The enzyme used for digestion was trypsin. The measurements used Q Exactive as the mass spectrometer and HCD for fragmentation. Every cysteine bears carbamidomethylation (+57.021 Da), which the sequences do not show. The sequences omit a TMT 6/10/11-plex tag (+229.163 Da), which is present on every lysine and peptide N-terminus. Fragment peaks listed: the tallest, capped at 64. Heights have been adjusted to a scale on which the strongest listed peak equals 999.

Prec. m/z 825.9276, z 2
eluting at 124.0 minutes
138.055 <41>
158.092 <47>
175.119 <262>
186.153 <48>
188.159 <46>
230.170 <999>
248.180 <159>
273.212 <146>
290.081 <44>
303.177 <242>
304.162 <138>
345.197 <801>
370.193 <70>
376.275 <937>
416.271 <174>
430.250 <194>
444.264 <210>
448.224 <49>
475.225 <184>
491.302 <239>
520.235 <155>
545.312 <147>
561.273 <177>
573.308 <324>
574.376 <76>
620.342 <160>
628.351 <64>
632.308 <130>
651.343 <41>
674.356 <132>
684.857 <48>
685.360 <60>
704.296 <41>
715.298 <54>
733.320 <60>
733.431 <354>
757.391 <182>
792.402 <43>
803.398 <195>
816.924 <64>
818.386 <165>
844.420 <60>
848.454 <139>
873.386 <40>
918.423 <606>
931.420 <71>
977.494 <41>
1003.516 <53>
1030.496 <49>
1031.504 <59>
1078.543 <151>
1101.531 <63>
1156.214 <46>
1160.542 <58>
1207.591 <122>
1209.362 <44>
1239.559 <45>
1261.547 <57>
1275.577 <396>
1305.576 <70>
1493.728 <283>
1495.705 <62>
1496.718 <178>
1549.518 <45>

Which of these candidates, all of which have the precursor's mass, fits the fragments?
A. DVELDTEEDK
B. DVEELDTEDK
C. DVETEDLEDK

C. b and y ions with a match: 11 for A, 11 for B and 17 for C.

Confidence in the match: high, 99%
Identified fragments:
230.17 cleaved tag
345.20 b1
376.28 y1
416.27 a2
444.26 b2
491.30 y2
545.31 a3
573.31 b3
620.34 y3
674.36 b4
733.43 y4
803.40 b5
816.92 p-18^2+
848.45 y5
918.42 b6
977.49 y6
1003.52 a7
1031.50 b7
1078.54 y7
1160.54 b8
1207.59 y8
1275.58 b9